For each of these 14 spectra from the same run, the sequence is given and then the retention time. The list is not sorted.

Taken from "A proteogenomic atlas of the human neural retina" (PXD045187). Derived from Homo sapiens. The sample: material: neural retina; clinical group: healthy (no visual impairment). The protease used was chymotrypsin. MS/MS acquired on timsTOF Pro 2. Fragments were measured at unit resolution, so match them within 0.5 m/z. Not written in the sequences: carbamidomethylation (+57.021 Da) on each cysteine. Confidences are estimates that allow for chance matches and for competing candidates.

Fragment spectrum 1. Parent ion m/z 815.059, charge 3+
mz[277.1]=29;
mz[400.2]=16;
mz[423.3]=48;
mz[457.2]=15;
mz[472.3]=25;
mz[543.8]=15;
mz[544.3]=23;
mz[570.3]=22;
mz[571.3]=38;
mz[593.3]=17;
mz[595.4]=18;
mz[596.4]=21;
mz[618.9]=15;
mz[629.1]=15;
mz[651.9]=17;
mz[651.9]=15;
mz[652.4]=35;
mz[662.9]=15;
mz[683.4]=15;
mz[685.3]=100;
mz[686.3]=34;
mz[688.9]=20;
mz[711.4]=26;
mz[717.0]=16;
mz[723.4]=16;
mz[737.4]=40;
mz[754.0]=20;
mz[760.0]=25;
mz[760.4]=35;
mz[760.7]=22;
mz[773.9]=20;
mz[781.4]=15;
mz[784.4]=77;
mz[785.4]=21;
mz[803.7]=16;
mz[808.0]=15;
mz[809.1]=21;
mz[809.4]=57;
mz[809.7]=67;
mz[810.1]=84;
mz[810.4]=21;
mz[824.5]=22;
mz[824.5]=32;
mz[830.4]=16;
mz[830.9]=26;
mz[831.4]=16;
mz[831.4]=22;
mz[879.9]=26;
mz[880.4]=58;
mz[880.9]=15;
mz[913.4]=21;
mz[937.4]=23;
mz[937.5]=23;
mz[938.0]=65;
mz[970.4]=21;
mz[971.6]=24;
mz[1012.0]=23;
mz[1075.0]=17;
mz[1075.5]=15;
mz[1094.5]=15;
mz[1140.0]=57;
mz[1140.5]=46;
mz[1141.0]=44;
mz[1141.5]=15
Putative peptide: VQRVIDIFDTDGNGEVDFKEF [99%]
Matched peaks: 277.1 (y2-H2O+); 423.3 (y3+); 457.2 (y7++); 543.8 (b9++); 570.3 (y4+); 571.3 (y10++); 596.4 (b5+); 629.1 (y11++); 651.9 (b11++); 683.4 (a6+); 685.3 (y5+); 686.3 (y5+ 13C); 711.4 (b6+); 760.4 (b20+++); 784.4 (y6+); 785.4 (y6+ 13C); 809.4 (precursor-H2O+++); 824.5 (b7+); 830.4 (b15++); 879.9 (b16++); 913.4 (y7+); 937.5 (b17++); 970.4 (y8+); 971.6 (b8+); 1075.0 (b19++); 1140.0 (b20++)
Recorded at 38.6 min

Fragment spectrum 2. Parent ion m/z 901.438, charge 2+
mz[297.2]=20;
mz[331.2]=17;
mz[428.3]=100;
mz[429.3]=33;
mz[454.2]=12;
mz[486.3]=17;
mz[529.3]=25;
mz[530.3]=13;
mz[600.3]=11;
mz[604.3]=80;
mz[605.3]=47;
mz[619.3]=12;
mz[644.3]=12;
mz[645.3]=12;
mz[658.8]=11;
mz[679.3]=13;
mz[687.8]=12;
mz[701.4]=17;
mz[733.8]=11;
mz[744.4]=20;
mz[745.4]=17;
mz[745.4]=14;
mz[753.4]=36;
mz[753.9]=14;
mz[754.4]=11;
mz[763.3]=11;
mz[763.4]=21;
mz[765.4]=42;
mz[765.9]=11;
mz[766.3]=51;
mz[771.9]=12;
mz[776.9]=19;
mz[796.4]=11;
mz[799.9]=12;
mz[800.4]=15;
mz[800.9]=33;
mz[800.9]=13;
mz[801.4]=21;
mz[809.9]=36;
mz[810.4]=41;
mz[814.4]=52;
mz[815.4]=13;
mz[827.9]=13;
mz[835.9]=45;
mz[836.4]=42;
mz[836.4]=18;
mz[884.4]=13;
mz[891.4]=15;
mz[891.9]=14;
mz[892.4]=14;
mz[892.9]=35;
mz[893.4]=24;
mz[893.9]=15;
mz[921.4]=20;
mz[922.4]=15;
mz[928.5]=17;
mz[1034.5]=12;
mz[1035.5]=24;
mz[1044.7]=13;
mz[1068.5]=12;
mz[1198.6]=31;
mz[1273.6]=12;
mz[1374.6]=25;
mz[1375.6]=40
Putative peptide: RFDGQPINETDTPAQL [99%]
Matched peaks: 331.2 (y3+); 428.3 (y4+); 429.3 (y4+ 13C); 529.3 (y5+); 604.3 (b5+); 644.3 (y6+); 687.8 (b12++); 701.4 (b6+); 745.4 (y7+); 771.9 (b14++); 796.4 (b7-H2O+); 814.4 (b7+); 815.4 (b7+ 13C); 835.9 (b15++); 892.9 (precursor-H2O++); 928.5 (b8+); 1198.6 (y11+); 1273.6 (b11+); 1374.6 (b12+)
Recorded at 25.1 min

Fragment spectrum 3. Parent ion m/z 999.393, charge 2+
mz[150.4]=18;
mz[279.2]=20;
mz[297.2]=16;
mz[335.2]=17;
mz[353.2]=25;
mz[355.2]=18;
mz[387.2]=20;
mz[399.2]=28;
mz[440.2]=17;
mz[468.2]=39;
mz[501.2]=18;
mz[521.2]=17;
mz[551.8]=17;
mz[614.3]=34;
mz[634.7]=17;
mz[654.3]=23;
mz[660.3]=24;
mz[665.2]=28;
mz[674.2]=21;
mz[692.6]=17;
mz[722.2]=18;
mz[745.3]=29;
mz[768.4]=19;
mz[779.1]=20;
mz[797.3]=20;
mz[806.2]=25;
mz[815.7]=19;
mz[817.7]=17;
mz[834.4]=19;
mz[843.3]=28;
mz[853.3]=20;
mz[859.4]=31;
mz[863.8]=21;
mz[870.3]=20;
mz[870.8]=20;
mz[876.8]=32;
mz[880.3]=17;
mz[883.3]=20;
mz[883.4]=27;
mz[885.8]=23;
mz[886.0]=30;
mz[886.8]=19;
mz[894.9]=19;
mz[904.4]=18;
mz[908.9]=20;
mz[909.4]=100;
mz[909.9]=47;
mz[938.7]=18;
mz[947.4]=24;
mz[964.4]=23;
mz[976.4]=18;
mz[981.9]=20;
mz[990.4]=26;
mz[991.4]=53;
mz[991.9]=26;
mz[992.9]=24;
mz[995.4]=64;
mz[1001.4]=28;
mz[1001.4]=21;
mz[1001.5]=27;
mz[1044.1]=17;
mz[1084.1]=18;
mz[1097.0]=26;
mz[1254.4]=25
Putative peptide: NLQEEMEEGHFDADGNY [99%]
Matched peaks: 279.2 (y2-NH3+); 335.2 (y3-H2O+); 353.2 (y3+); 468.2 (y4+); 521.2 (y5-H2O+); 614.3 (b5+); 654.3 (y6+); 745.3 (b6+); 876.8 (y15-H2O++); 886.0 (y15++); 909.4 (b16++); 990.4 (precursor-H2O++); 995.4 (y9+)
Recorded at 27.6 min

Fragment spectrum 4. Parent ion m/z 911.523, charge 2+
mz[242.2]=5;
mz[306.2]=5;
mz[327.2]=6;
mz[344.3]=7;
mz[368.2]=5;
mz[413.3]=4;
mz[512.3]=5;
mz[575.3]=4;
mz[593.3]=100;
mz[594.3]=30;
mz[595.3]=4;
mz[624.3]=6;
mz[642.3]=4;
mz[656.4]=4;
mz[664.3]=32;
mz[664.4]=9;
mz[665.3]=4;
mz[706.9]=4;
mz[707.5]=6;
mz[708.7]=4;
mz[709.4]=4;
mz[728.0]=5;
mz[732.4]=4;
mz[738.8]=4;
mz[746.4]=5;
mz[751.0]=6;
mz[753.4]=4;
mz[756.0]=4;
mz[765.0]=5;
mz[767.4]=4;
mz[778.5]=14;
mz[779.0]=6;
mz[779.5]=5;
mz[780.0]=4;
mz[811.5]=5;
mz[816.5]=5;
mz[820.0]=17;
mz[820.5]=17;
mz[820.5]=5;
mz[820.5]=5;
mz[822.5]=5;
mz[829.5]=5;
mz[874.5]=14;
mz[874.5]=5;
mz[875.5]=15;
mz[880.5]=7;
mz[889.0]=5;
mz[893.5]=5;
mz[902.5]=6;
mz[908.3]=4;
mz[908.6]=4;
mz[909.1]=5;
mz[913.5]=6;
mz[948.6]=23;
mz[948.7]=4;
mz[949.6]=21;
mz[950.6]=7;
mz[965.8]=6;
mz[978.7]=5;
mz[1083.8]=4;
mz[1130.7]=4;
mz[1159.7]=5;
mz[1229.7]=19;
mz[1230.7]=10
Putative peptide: LKTPPAVLQPIAPQTTF [99%]
Matched peaks: 242.2 (b2+); 368.2 (y3+); 575.3 (y5-H2O+); 593.3 (y5+); 594.3 (y5+ 13C); 664.3 (y6+); 707.5 (b7+); 778.5 (b15++); 820.0 (b16-H2O++); 820.5 (b8+); 874.5 (y8+); 902.5 (precursor-H2O++); 948.6 (b9+); 1130.7 (a11+); 1229.7 (b12+); 1230.7 (b12+ 13C)
Recorded at 34.0 min

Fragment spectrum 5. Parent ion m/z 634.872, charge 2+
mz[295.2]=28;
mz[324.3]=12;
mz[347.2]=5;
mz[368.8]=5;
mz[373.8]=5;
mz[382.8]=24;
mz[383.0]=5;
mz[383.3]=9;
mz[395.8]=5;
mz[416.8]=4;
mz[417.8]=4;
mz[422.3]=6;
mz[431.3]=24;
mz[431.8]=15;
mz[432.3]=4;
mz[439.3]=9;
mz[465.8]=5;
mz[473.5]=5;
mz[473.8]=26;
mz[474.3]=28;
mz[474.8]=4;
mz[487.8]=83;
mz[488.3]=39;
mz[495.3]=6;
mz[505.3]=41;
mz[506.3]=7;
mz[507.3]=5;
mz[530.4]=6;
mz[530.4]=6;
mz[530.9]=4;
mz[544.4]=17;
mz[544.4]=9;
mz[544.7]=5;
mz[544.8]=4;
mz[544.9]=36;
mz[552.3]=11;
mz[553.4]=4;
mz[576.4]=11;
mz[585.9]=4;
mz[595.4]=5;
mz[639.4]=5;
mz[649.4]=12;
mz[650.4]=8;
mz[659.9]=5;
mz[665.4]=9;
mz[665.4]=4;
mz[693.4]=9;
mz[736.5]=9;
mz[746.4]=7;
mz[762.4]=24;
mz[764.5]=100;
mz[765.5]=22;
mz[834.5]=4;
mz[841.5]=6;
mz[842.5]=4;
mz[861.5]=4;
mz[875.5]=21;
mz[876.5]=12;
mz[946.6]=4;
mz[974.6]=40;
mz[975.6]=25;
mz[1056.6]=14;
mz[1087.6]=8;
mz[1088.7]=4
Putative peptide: VLSKGHAAPILY [99%]
Matched peaks: 295.2 (y2+); 382.8 (b8++); 431.3 (b9++); 487.8 (b10++); 505.3 (y4+); 506.3 (y4+ 13C); 544.4 (b11++); 576.4 (y5+); 665.4 (a7+); 693.4 (b7+); 736.5 (a8+); 746.4 (b8-H2O+); 764.5 (b8+); 765.5 (b8+ 13C); 841.5 (y8+); 861.5 (b9+); 946.6 (a10+); 974.6 (b10+); 975.6 (b10+ 13C); 1056.6 (y10+); 1087.6 (b11+); 1088.7 (b11+ 13C)
Recorded at 20.0 min

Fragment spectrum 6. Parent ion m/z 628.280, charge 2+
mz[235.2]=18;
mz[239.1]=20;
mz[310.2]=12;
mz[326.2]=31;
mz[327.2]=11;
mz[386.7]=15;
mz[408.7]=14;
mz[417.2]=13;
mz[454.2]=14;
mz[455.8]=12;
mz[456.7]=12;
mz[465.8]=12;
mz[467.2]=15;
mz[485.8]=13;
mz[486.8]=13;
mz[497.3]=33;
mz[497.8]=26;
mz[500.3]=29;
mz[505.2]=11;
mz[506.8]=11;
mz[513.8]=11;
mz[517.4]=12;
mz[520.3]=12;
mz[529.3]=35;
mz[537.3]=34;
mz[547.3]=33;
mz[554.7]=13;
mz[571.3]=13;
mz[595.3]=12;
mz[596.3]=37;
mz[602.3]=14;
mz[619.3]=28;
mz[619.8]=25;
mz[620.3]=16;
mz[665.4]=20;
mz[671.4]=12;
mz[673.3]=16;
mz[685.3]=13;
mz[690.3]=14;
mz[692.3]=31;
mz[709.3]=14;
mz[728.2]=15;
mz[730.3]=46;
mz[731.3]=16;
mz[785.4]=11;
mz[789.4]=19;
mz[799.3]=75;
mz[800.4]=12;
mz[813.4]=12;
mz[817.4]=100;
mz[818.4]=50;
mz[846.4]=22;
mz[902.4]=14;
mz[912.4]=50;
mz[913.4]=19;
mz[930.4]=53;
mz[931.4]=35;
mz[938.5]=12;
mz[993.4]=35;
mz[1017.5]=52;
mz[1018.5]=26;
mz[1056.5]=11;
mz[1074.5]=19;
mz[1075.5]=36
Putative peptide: DIHYGSGSLSGY [99%]
Matched peaks: 239.1 (y2+); 326.2 (y3+); 529.3 (b4+); 619.3 (precursor-H2O++); 673.3 (b6+); 709.3 (y8-H2O+); 730.3 (b7+); 731.3 (b7+ 13C); 789.4 (a8+); 799.3 (b8-H2O+); 800.4 (b8-H2O+ 13C); 817.4 (b8+); 818.4 (b8+ 13C); 902.4 (a9+); 912.4 (b9-H2O+); 913.4 (b9-H2O+ 13C); 930.4 (b9+); 931.4 (b9+ 13C); 1017.5 (b10+); 1018.5 (b10+ 13C); 1056.5 (b11-H2O+); 1074.5 (b11+)
Recorded at 23.2 min

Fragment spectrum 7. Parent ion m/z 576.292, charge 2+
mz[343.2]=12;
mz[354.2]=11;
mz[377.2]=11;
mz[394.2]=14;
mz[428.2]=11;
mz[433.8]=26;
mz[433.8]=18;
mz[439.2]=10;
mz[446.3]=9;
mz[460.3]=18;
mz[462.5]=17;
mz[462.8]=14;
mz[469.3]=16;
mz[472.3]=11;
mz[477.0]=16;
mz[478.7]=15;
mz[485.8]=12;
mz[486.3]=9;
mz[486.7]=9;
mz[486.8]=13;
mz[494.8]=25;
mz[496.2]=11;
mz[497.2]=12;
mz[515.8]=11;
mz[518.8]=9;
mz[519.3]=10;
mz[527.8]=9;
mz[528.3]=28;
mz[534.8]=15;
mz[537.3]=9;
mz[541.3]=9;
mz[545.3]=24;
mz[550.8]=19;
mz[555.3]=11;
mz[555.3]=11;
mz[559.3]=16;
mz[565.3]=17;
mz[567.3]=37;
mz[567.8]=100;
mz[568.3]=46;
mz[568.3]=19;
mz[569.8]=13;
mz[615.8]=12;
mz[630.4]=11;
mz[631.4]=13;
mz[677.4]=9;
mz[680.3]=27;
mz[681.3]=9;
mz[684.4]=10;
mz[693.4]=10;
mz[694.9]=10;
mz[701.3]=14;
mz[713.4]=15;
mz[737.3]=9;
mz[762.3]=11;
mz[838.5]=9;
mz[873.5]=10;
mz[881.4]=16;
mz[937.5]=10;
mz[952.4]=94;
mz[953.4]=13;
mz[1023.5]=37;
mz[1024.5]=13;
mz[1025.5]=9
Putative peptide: KAASNLRDNY [99%]
Matched peaks: 472.3 (b5+); 680.3 (y5+); 681.3 (y5+ 13C); 838.5 (b8-H2O+); 881.4 (y7+); 952.4 (y8+); 1023.5 (y9+); 1024.5 (y9+ 13C)
Recorded at 8.9 min

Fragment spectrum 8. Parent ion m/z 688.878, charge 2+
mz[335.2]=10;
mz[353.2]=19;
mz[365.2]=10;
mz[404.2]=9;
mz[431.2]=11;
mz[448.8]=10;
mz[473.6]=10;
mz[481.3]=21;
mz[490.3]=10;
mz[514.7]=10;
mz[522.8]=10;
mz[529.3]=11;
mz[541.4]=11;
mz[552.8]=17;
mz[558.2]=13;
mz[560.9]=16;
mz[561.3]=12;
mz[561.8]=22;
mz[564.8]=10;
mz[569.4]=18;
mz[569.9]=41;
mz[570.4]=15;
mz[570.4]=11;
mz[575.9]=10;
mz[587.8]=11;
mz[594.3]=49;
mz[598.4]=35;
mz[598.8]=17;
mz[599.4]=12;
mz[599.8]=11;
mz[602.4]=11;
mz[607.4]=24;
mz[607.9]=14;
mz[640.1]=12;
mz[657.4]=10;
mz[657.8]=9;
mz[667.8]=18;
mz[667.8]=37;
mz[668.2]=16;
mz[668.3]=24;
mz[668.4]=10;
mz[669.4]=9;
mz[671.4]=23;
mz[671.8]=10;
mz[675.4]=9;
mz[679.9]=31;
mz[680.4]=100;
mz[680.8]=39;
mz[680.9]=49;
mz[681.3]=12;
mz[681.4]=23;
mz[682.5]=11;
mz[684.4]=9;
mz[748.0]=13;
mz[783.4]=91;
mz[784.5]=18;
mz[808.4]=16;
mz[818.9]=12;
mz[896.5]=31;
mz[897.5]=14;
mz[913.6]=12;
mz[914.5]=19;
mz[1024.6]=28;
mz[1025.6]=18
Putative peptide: GRLLEVDLKNGY [99%]
Matched peaks: 335.2 (y3-H2O+); 353.2 (y3+); 481.3 (y4+); 541.4 (a5+); 569.4 (b5+); 569.9 (b10++); 594.3 (y5+); 598.4 (b11++); 668.3 (b6+); 679.9 (precursor-H2O++); 680.8 (precursor-NH3++); 783.4 (b7+); 784.5 (b7+ 13C); 808.4 (y7+); 896.5 (b8+); 897.5 (b8+ 13C); 1024.6 (b9+); 1025.6 (b9+ 13C)
Recorded at 25.0 min

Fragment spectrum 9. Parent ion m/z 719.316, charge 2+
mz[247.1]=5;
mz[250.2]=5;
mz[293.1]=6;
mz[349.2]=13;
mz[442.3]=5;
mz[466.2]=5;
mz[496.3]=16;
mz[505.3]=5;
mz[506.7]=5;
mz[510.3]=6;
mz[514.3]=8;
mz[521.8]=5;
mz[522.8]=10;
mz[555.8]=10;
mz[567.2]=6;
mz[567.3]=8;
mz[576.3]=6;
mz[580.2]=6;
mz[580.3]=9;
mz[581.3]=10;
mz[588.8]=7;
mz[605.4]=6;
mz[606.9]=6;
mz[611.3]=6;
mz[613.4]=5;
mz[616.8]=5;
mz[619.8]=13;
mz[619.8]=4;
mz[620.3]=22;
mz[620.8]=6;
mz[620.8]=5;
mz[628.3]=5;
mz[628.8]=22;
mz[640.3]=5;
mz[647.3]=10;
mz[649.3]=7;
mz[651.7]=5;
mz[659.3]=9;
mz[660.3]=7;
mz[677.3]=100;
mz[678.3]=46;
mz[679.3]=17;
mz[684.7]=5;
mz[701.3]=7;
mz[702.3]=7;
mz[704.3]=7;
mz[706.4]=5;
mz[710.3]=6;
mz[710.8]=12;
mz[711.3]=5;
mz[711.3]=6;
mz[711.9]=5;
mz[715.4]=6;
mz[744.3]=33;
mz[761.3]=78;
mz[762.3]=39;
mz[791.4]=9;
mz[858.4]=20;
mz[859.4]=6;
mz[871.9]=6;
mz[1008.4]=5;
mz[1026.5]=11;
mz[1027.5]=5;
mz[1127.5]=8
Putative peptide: TCKADANPPATEY [99%]
Matched peaks: 293.1 (y2-H2O+); 466.2 (y4-NH3+); 576.3 (b5+); 580.3 (y5+); 588.8 (y11++); 628.8 (b12++); 647.3 (b6+); 659.3 (y6-H2O+); 677.3 (y6+); 678.3 (y6+ 13C); 710.3 (precursor-H2O++); 744.3 (b7-NH3+); 761.3 (b7+); 762.3 (b7+ 13C); 791.4 (y7+); 858.4 (b8+); 859.4 (b8+ 13C); 1008.4 (b10-H2O+); 1026.5 (b10+); 1027.5 (b10+ 13C); 1127.5 (b11+)
Recorded at 13.0 min

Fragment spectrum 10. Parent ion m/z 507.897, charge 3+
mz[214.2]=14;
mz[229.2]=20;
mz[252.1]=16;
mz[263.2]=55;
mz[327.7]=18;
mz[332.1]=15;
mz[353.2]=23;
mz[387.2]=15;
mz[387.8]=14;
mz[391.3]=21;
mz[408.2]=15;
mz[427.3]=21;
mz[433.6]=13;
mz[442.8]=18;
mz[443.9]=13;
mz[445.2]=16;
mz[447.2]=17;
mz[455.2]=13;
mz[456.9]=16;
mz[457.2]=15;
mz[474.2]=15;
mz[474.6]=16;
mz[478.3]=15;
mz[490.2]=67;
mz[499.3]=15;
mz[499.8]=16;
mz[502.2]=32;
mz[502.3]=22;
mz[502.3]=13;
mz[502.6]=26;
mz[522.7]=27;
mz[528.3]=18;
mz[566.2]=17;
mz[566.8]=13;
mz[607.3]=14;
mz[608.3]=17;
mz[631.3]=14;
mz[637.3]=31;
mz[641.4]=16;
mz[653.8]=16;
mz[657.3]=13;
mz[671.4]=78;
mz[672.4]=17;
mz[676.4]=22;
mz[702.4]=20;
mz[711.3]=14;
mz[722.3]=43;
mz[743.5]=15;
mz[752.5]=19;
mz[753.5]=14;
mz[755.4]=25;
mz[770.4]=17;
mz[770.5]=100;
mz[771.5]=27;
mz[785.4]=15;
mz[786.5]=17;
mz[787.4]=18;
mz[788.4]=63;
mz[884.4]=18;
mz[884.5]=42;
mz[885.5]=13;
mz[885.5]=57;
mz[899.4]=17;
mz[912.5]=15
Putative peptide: TNHHFYDESKPF [99%]
Matched peaks: 263.2 (y2+); 353.2 (b3+); 391.3 (y3+); 478.3 (y4+); 490.2 (b4+); 502.2 (precursor-H2O+++); 522.7 (b8++); 566.2 (b9++); 607.3 (y5+); 637.3 (b5+); 653.8 (y10++); 722.3 (y6+); 885.5 (y7+)
Recorded at 16.8 min

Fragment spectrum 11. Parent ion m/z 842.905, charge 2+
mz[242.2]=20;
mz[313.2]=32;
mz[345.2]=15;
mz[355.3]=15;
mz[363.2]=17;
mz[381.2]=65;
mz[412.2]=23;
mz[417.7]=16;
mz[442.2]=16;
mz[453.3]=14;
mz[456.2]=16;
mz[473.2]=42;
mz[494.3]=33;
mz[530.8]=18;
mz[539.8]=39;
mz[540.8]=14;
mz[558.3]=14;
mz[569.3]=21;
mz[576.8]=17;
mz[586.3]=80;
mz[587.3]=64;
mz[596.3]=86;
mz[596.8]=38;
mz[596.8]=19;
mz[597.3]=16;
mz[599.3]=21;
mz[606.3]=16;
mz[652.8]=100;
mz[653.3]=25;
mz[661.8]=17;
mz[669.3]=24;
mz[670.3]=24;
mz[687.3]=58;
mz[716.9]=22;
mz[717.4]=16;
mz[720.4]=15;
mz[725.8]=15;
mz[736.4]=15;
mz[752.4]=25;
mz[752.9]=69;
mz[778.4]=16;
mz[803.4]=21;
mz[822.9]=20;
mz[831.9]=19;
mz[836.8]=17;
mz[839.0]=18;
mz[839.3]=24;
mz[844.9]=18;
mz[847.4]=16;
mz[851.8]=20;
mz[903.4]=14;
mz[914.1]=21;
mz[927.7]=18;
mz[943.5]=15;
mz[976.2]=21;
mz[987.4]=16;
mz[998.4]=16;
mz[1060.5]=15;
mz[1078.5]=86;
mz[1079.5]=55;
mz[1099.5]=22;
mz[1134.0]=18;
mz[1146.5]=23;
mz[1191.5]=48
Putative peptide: QSQEITFDEILQAY [99%]
Matched peaks: 363.2 (y3-H2O+); 381.2 (y3+); 456.2 (b4-NH3+); 473.2 (b4+); 494.3 (y4+); 558.3 (a5+); 569.3 (b5-NH3+); 586.3 (b5+); 669.3 (b6-H2O+); 670.3 (b6-NH3+); 687.3 (b6+); 736.4 (y6+); 998.4 (y8+); 1060.5 (b9-H2O+); 1078.5 (b9+); 1079.5 (b9+ 13C); 1099.5 (y9+); 1191.5 (b10+)
Recorded at 42.5 min

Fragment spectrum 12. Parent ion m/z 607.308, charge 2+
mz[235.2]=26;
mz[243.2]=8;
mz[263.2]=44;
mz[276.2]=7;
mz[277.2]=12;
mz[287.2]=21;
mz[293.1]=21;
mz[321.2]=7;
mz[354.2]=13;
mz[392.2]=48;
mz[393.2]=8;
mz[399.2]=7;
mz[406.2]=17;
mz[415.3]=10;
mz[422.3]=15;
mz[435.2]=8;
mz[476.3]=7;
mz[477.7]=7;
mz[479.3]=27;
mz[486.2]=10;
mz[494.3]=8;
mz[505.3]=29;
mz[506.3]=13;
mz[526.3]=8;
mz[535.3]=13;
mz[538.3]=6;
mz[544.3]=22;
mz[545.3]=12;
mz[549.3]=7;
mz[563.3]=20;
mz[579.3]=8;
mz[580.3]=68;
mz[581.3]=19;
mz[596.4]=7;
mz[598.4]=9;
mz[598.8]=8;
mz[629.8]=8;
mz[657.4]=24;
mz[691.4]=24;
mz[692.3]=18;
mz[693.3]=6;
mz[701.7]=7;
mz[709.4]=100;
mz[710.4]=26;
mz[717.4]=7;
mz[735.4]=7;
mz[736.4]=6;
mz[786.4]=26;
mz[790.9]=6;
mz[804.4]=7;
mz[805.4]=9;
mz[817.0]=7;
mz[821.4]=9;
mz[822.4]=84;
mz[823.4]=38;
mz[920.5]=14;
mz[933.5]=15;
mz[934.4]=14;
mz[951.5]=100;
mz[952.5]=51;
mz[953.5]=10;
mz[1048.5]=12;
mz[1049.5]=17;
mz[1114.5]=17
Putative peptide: VYELETGKQF [99%]
Matched peaks: 235.2 (a2+); 263.2 (b2+); 276.2 (y2-H2O+); 277.2 (y2-NH3+); 392.2 (b3+); 393.2 (b3+ 13C); 422.3 (y3+); 476.3 (y8++); 479.3 (y4+); 505.3 (b4+); 506.3 (b4+ 13C); 563.3 (y5-NH3+); 580.3 (y5+); 581.3 (y5+ 13C); 598.4 (precursor-H2O++); 691.4 (y6-H2O+); 709.4 (y6+); 710.4 (y6+ 13C); 717.4 (b6-H2O+); 735.4 (b6+); 804.4 (y7-H2O+); 805.4 (y7-NH3+); 822.4 (y7+); 823.4 (y7+ 13C); 920.5 (b8+); 933.5 (y8-H2O+); 951.5 (y8+); 952.5 (y8+ 13C); 1048.5 (b9+); 1114.5 (y9+)
Recorded at 23.3 min

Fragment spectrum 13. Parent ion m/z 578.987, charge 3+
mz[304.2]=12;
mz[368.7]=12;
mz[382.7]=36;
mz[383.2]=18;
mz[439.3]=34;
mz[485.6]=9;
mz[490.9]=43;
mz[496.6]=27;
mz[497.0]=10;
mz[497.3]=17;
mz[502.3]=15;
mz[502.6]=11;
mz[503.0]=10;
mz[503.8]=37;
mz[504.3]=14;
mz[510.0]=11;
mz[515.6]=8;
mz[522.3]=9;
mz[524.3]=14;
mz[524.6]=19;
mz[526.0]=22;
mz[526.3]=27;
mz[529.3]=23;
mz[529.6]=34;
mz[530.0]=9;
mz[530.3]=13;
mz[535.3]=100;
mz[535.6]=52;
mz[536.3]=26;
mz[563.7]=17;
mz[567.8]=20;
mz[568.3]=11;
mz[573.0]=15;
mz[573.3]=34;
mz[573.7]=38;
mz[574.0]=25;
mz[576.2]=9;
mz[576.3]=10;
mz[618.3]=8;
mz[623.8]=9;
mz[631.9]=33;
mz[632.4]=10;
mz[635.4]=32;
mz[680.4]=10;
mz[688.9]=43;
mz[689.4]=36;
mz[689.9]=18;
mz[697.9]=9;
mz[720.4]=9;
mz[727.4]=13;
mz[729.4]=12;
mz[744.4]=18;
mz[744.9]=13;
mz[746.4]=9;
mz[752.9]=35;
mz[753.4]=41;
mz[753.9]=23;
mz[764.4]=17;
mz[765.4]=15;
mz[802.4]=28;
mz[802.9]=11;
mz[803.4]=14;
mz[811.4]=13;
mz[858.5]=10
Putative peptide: IERVHELEQQNKVL [99%]
Matched peaks: 382.7 (b6++); 439.3 (b7++); 503.8 (b8++); 567.8 (b9++); 573.3 (precursor-H2O+++); 631.9 (b10++); 635.4 (b5+); 688.9 (b11++); 729.4 (y6+); 752.9 (b12++); 764.4 (b6+); 802.4 (b13++ or y13-H2O++); 811.4 (y13++); 858.5 (y7+)
Recorded at 16.8 min

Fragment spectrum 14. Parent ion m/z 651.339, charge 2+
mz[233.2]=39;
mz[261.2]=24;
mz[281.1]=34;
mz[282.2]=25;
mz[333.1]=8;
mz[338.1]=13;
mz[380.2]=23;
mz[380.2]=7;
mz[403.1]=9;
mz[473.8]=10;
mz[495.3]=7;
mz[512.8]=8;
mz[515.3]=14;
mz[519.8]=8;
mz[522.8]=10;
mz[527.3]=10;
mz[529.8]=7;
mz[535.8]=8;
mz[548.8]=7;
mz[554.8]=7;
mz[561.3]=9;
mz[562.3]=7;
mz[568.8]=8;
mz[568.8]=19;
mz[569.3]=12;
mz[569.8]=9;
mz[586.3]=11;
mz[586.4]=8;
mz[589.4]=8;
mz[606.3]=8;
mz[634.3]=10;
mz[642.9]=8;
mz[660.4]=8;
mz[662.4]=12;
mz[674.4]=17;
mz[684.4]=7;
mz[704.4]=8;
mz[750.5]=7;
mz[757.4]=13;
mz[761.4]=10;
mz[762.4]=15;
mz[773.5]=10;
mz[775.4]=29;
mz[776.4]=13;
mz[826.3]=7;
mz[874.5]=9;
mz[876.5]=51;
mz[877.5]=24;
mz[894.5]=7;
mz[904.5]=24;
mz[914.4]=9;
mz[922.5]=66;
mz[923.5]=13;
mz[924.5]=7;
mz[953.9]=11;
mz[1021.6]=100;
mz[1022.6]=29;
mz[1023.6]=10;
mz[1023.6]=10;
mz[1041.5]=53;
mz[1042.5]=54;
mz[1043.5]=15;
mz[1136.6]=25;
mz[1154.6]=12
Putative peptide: FLGDKITFVDF [99%]
Matched peaks: 233.2 (a2+); 261.2 (b2+); 281.1 (y2+); 380.2 (y3+); 527.3 (y4+); 561.3 (b5+); 568.8 (b10++ or y10-H2O++); 674.4 (b6+); 757.4 (b7-H2O+); 775.4 (b7+); 776.4 (b7+ 13C); 894.5 (a8+); 904.5 (b8-H2O+); 922.5 (b8+); 923.5 (b8+ 13C); 1021.6 (b9+); 1022.6 (b9+ 13C); 1041.5 (y9+); 1136.6 (b10+); 1154.6 (y10+)
Recorded at 41.7 min